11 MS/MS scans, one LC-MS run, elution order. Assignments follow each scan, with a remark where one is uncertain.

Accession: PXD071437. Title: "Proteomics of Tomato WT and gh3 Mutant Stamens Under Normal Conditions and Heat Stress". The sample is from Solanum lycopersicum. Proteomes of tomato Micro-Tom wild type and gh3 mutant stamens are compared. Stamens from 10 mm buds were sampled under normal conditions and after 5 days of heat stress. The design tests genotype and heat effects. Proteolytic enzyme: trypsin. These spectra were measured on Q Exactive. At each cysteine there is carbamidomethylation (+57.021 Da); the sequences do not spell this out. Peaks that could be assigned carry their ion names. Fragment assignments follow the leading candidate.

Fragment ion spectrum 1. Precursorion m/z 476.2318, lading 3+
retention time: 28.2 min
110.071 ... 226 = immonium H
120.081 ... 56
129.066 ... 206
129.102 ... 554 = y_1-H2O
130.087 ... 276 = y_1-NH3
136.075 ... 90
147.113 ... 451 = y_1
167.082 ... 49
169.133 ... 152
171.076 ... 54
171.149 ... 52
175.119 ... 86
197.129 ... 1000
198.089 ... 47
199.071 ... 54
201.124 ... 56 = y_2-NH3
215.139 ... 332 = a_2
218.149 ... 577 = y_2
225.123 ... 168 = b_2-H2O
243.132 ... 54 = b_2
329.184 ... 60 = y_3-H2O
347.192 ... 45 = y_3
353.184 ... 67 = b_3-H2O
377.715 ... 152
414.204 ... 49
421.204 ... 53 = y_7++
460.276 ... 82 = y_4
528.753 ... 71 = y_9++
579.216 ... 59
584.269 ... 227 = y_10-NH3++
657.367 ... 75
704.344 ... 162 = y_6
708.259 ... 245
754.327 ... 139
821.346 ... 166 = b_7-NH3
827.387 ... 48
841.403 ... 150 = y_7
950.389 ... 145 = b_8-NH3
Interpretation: EIQSQHDELEAK
Est. probability: 80%
Alternatives: ELQSQHDELEAK - 20%
These differ only by I and L, which have the same mass.
Measured neutral mass: 1425.674 Da

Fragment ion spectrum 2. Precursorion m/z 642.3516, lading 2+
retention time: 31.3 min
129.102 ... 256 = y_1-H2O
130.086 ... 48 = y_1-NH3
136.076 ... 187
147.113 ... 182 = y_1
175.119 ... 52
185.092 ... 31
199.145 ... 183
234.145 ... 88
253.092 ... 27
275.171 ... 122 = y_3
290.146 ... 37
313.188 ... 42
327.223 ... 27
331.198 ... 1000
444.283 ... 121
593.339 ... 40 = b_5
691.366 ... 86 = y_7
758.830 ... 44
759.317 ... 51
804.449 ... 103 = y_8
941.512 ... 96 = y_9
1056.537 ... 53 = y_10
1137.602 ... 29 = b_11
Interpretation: KVDHLTSLDGAK
Est. probability: 99%
Alternatives: none close
Calculated mass: 1282.6881 Da; Measured neutral mass: 1282.689 Da

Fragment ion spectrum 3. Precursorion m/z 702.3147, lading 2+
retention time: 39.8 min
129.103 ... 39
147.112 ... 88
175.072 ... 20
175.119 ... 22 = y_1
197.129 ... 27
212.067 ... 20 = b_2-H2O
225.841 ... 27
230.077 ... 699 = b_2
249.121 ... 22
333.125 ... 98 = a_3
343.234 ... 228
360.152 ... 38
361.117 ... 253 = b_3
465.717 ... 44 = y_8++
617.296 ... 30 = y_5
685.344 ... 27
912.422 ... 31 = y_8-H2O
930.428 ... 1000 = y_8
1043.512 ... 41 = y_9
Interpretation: DNMLPSENEAQR
Est. probability: 90%
Alternatives: none close
Calculated mass: 1402.6147 Da; Organism: Solanum lycopersicum; Measured neutral mass: 1402.615 Da

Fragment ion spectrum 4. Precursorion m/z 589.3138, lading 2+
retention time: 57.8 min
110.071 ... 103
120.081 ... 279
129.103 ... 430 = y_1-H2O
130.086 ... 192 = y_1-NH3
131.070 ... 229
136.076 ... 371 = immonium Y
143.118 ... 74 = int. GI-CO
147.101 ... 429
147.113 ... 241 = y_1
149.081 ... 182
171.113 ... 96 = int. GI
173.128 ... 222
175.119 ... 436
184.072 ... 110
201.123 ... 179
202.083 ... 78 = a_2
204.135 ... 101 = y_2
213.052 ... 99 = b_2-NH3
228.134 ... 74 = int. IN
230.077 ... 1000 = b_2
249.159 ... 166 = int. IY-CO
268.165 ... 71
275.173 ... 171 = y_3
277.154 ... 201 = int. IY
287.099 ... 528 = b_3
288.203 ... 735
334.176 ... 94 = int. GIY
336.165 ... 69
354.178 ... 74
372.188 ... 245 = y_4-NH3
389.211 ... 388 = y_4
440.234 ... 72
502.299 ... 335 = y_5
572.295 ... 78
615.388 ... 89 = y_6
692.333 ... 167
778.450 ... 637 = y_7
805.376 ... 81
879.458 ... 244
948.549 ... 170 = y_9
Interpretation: NDGIYIINAGK
Est. probability: 99%
Alternatives: none close
Calculated mass: 1176.6139 Da; Organism: Solanum lycopersicum; Measured neutral mass: 1176.613 Da

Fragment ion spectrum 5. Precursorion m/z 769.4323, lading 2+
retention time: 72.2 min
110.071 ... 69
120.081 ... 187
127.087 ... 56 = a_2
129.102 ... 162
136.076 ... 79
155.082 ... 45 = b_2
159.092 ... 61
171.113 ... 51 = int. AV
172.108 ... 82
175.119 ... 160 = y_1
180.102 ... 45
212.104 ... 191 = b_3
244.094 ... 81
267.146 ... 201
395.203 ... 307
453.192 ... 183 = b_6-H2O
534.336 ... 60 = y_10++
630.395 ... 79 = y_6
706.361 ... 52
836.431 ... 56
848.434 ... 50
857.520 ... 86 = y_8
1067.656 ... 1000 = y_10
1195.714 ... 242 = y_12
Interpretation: GPGMGAPLQVSAVVVR
Est. probability: 90%
Alternatives: none close
Calculated mass: 1536.8446 Da; Organism: Solanum lycopersicum; Measured neutral mass: 1536.850 Da

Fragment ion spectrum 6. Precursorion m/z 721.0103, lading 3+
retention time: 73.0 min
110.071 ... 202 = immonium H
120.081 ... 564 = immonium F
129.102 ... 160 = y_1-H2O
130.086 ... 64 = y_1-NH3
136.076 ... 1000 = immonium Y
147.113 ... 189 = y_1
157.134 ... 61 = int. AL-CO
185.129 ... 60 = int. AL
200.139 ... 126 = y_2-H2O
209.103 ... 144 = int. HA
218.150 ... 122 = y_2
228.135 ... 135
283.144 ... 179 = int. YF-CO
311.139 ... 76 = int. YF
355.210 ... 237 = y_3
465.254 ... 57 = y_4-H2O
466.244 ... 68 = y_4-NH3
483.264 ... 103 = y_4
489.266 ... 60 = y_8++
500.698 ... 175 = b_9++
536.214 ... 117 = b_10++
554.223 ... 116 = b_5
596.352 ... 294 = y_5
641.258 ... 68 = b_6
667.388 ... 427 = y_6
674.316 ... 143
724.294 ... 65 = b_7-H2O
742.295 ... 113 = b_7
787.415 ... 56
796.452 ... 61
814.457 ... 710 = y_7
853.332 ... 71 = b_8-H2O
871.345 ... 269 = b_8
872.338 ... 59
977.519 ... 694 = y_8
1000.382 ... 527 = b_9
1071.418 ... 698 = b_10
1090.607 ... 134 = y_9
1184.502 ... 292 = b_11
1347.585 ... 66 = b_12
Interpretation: ASHEESTEEALYFALQHAK
Est. probability: 99%
Alternatives: none close
Calculated mass: 2160.0124 Da; Organism: Solanum lycopersicum; Measured neutral mass: 2160.009 Da

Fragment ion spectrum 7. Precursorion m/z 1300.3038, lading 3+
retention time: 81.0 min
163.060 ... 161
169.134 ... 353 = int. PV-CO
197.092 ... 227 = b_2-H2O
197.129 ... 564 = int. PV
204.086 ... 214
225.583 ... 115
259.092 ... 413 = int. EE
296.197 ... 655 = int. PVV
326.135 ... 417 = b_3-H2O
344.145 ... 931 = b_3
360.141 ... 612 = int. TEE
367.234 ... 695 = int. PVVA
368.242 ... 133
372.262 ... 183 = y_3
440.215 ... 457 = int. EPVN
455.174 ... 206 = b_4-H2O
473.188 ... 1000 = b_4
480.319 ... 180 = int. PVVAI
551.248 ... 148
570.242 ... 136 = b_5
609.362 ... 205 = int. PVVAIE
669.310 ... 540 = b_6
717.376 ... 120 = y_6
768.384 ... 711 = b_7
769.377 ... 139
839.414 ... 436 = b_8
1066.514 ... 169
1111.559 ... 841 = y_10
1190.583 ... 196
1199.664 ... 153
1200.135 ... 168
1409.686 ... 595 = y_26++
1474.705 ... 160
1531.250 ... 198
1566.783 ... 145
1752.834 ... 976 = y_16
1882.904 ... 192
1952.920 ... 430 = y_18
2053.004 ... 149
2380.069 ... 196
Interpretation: (+42.01)-ATEEPVVAIEPVNEPMVVAEPATEENPPAETDEPKK
Est. probability: 90%
Alternatives: none close
Calculated mass: 3897.8718 Da; Measured neutral mass: 3897.890 Da

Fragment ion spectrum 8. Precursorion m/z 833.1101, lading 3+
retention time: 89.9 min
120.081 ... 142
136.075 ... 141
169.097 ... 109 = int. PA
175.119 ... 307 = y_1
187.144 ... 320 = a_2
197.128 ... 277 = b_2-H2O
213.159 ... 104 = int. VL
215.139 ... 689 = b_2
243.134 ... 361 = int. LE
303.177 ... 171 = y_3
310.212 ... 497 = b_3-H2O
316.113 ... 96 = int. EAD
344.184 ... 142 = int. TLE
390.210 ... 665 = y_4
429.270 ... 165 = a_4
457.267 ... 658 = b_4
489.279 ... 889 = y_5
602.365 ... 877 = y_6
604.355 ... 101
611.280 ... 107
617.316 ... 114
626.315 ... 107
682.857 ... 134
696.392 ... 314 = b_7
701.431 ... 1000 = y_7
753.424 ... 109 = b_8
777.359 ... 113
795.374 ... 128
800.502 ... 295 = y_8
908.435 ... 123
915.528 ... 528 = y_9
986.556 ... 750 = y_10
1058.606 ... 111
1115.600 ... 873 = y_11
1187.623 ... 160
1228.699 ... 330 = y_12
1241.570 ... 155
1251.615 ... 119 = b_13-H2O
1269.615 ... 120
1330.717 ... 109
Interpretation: LTLEPAAGGEQTTLEADVVLVSAGR
Est. probability: 95%
Alternatives: LTLEPSGGGDQTILEADVVLVSAGR - 5%
The evidence is split between these peptides.
Calculated mass: 2496.3071 Da; Organism: Solanum lycopersicum; Measured neutral mass: 2496.308 Da

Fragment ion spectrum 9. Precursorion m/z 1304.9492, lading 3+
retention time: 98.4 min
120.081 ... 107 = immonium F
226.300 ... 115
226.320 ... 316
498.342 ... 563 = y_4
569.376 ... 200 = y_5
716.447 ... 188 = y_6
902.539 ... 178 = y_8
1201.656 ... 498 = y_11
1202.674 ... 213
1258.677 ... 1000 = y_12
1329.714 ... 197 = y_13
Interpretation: ATSFSYCLVDRDTDSSSTLEFNSAGPSDSVFAPLLR
Est. probability: 60%
Alternatives: none close
Measured neutral mass: 3911.826 Da

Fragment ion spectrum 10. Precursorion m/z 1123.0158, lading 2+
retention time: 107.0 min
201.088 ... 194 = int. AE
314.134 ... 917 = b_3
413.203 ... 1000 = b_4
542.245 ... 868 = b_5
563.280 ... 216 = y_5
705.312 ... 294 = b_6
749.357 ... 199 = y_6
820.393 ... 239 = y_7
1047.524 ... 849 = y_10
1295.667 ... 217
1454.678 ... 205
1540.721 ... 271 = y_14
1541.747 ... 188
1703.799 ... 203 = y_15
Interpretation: (+42.01)-AAEVEYSCFVGGLAWATTDR
Est. probability: 90%
Alternatives: none close
Calculated mass: 2244.0157 Da; Measured neutral mass: 2244.017 Da

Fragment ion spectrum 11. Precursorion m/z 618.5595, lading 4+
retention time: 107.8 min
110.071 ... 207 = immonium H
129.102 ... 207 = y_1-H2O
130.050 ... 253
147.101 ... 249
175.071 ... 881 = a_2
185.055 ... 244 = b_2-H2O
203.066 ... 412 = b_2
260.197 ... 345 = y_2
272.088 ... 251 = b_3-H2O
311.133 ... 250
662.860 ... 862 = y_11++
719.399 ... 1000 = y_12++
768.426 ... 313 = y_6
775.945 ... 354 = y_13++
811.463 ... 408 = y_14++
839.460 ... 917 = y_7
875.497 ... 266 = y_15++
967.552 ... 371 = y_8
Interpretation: DSSDSTEQALLDELKALEEHLK
Est. probability: 90%
Alternatives: none close
Calculated mass: 2470.2075 Da; Measured neutral mass: 2470.209 Da